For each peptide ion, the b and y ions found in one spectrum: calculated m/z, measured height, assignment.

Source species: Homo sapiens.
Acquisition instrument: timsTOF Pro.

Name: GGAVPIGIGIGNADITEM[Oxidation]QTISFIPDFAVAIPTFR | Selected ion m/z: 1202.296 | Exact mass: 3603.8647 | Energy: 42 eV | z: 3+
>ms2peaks
495.293, 538 [b6]
633.372, 889 [y5]
665.398, 847 [b8]
704.409, 324 [y6]
722.420, 627 [b9]
803.477, 138 [y7]
847.469, 503 [y15^2]
1233.663, 482 [y11]
1527.286, 999 [y28^2]
1580.847, 393 [y14]
$$$$

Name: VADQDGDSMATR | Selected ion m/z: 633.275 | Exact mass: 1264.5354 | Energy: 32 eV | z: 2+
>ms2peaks
276.167, 925 [y2]
414.198, 875 [b4]
478.244, 677 [y4]
565.276, 528 [y5]
680.303, 999 [y6]
737.325, 875 [y7]
852.352, 801 [y8]
980.410, 735 [y9]
1095.437, 471 [y10]
1166.474, 487 [y11]
$$$$

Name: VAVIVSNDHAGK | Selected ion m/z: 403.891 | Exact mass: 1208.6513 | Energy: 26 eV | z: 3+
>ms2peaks
414.204, 599 [y8^2]
470.746, 225 [y9^2]
641.300, 692 [y6]
728.332, 999 [y7]
827.401, 518 [y8]
935.495, 287 [b9]
940.485, 348 [y9]
$$$$

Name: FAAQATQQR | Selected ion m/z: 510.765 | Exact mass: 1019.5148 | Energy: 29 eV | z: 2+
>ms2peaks
431.236, 185 [y3]
532.284, 458 [y4]
603.321, 835 [y5]
718.352, 428 [b7]
731.379, 550 [y6]
802.417, 999 [y7]
873.454, 453 [y8]
$$$$

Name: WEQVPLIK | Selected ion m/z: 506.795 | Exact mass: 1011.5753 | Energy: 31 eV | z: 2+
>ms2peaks
316.129, 259 [b2]
444.188, 177 [b3]
470.334, 999 [y4]
543.256, 250 [b4]
569.402, 238 [y5]
697.461, 136 [y6]
826.503, 235 [y7]
866.477, 32 [b7]
$$$$

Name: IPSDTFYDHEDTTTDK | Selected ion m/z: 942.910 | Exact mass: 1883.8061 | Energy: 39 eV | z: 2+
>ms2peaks
413.203, 562 [b4]
680.310, 978 [y6]
824.383, 999 [b7]
939.409, 770 [b8]
946.411, 739 [y8]
1061.438, 520 [y9]
1224.501, 208 [y10]
1371.570, 219 [y11]
$$$$

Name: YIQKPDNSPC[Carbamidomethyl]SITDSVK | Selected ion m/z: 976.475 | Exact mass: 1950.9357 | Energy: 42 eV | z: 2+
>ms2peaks
333.213, 898 [y3]
405.213, 959 [b3]
533.308, 726 [b4]
549.288, 787 [y5]
745.388, 494 [b6]
859.431, 605 [b7]
946.463, 454 [b8]
1006.487, 999 [y9]
1207.562, 726 [y11]
1419.642, 525 [y13]
$$$$